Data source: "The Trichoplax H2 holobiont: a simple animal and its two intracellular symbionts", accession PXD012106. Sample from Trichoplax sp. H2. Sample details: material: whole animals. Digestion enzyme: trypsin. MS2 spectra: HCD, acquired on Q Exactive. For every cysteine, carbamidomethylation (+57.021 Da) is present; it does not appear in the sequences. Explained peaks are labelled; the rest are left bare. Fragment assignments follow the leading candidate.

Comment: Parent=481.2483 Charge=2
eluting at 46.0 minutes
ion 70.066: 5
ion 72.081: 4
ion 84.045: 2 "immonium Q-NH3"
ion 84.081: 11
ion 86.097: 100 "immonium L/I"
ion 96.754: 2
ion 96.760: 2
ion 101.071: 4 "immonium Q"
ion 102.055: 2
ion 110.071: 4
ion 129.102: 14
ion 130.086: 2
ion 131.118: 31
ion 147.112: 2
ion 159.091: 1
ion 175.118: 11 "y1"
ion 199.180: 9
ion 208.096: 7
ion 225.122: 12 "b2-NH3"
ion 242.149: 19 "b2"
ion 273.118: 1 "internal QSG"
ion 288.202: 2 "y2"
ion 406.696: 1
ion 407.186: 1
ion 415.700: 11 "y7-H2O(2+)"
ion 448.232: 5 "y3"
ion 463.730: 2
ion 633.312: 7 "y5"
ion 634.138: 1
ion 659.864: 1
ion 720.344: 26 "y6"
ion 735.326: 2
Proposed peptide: LQSGQCLR
Certainty: 0.99
Elemental formula: C38H68N14O13S; Theoretical neutral mass: 960.4811 Da; Mass error: +1.0 ppm; Intensity explained: 66%; Backbone bonds with an ion: 5 of 7; Measured neutral mass: 960.482 Da; Stretches of unproven order: L1-Q2, G4-Q5